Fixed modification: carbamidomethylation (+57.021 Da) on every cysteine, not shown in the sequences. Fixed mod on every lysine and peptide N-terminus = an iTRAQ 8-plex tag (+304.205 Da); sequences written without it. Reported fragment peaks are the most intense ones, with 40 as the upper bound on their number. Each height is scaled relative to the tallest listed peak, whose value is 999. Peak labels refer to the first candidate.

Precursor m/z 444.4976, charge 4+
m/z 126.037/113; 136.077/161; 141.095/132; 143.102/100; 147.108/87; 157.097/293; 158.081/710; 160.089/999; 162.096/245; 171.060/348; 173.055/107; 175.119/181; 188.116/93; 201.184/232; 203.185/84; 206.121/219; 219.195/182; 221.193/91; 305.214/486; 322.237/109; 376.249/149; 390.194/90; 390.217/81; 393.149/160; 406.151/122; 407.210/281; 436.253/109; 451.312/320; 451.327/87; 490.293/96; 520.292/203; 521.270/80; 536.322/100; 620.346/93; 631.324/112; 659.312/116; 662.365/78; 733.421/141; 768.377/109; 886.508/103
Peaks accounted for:
* 451.312 = y1
* 376.249 = b1
* 490.293 = b2
* 768.377 = b4
* 136.077 = immonium Y
* 305.214 = cleaved tag
Putative IDs: {"ANYDVLESQK": 0.90}
Calculated mass: 1773.9722 Da | Error: -6.2 ppm | Cleavages seen: 4 of 9 | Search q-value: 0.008 | Source protein: 26S proteasome non-ATPase regulatory subunit 9 (Psmd9, Q9CR00) | Taxon: Mus musculus | Precursor neutral mass: 1773.961 Da | Residues whose order the peaks leave open: Y3-D4, V5-Q9

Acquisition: The sample was sourced from Mus musculus. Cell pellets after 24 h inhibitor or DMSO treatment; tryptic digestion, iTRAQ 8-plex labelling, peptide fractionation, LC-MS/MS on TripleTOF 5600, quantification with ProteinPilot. Experimental condition: material: cultured fibroblast cells; time: 24 h treatment; medium: DMEM with 10% fetal bovine serum; mixed in run: normal NIH-3T3 and Ras-transformed NIH-3T3 cells treated with vehicle (DMSO), geldanamycin, PU-H71 or pochoxime A. Digestion of the proteins employed trypsin. Mass spectrometer: TripleTOF 5600.